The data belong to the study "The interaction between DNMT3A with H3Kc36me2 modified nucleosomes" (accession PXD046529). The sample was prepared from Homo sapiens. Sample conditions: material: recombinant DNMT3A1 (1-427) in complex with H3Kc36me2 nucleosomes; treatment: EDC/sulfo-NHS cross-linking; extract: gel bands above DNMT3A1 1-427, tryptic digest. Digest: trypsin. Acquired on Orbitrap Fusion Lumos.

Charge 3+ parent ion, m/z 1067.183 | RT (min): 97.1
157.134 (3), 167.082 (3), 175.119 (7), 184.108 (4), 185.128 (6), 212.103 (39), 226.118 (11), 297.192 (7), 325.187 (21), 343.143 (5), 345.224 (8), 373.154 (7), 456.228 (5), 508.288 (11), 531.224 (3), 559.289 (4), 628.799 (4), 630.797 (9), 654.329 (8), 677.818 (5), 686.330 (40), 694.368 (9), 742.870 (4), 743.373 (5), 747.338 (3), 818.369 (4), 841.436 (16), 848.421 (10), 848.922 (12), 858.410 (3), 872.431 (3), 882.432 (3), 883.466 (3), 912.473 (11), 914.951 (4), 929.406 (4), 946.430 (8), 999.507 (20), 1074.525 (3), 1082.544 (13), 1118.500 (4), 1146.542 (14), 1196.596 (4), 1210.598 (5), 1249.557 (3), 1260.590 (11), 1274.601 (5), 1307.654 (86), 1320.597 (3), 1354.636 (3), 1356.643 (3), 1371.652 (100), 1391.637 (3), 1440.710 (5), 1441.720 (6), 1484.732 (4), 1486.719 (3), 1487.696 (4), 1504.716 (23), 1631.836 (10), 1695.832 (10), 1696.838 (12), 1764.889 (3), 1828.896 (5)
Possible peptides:
* IAATM[Oxidation]ENAQKGEIMPNIPQM[Oxidation]SAFWYAVR (near certain, 99%)
Modifications: oxidation on M5 and oxidation on M20
Chemical formula: C141H219N37O42S3
From protein: Maltose/maltodextrin-binding periplasmic protein (malE, P0AEX9)
Position in protein: 343-370
Organism: Escherichia coli
Measured neutral mass: 3198.527 Da
Peak labels: 175.119: y1+, 345.224: y3+, 508.288: y4+, 694.368: y5+, 841.436: y6+, 912.473: y7+, 999.507: y8+, 1146.542: y9+, 1274.601: y10+, 1371.652: y11+, 686.330: y11++, 1484.732: y12+, 742.870: y12++, 1695.832: y14+, 848.421: y14++, 185.128: b2+, 747.338: b7+, 818.369: b8+, 946.430: b9+, 1074.525: b10+, 1260.590: b12+, 630.797: b12++, 1504.716: b14+, 858.410: b16++, 1828.896: b17+, 914.951: b17++, 1082.544: y9-CH4SO+, 1210.598: y10-CH4SO+, 628.799: y10-H2O++, 1307.654: y11-CH4SO+, 1354.636: y11-NH3+, 654.329: y11-CH4SO++, 677.818: y11-NH3++, 1631.836: y14-CH4SO+, 882.432: b9-CH4SO+, 929.406: b9-NH3+, 1196.596: b12-CH4SO+, 1356.643: b13-NH3+, 1440.710: b14-CH4SO+, 1487.696: b14-NH3+, 1764.889: b17-CH4SO+, 157.134: a2+, 184.108: internal PN-CO, 212.103: internal PN, 226.118: internal PQ, 325.187: internal PNI, 343.143: internal MPN, 373.154: internal PQM[Oxidation], 456.228: internal IMPN, 531.224: internal PQM[Oxidation]SA, 743.373: y12++ isotope, 848.922: y14++ isotope, 1441.720: b14-CH4SO+ isotope, 1696.838: y14+ isotope